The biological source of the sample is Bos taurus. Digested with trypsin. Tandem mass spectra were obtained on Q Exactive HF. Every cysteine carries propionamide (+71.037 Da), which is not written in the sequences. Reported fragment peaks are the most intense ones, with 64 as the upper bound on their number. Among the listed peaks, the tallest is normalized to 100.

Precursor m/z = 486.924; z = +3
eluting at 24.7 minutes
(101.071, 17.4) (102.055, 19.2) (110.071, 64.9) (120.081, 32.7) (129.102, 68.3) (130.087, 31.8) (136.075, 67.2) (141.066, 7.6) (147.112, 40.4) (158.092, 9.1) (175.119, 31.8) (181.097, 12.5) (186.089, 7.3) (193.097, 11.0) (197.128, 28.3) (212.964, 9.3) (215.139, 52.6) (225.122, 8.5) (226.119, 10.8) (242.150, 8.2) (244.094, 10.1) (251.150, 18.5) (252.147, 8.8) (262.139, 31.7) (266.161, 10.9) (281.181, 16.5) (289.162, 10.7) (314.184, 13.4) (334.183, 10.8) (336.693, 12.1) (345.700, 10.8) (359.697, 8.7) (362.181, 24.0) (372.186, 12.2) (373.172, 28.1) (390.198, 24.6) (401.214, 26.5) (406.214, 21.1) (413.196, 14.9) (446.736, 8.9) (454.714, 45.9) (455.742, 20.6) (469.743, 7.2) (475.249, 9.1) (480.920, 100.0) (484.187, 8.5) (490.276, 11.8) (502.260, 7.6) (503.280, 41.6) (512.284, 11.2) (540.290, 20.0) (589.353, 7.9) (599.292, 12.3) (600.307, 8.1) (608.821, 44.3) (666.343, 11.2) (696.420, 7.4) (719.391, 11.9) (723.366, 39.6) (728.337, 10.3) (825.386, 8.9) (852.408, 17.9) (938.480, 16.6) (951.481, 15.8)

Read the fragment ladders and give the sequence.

From precursor m/z 486.924 and charge 3+, the neutral mass comes to 1457.750 Da.

In the y series, reading runs from the C-terminus and begins at water plus a proton (19.018):
y1 147.112: +128.094 = K
y2 262.139: +115.027 = D
y3 390.198: +128.059 = Q
y4 503.280: +113.082 = L/I
y5 666.343: +163.063 = Y
y6 723.366: +57.023 = G
y7 852.408: +129.042 = E
y8 951.481: +99.073 = V
Last y -> MH+ (whole peptide): 507.28 = an open gap

From these steps alone: [507.28 Da]VEGYLQDK. Any L could be I.

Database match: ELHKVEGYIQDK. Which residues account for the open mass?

The gap of 507.28 is ELHK, calculated 507.281.
Peptide mass: 1457.751 Da (calculated).

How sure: very strong
Peak annotations:
ion	m/z
y1	147.11
y2	262.14
y3	390.20
y4	503.28
y4²⁺	252.15
y5	666.34
y6	723.37
y7	852.41
y8	951.48
y9²⁺	540.29
y10²⁺	608.82
y10³⁺	406.21
y1-H2O	129.10
y1-NH3	130.09
y3-H2O	372.19
y3-NH3	373.17
y10-NH3²⁺	600.31
b2-H2O	225.12
b4-H2O	490.28
b6-H2O²⁺	359.70
b8-H2O	938.48
b8-H2O²⁺	469.74
a1	102.06
a2	215.14
precursor-H2O³⁺	480.92
int. IQ	242.15
int. QD	244.09
int. LH	251.15
int. HK	266.16
imm Q	101.07
imm H	110.07
imm Y	136.08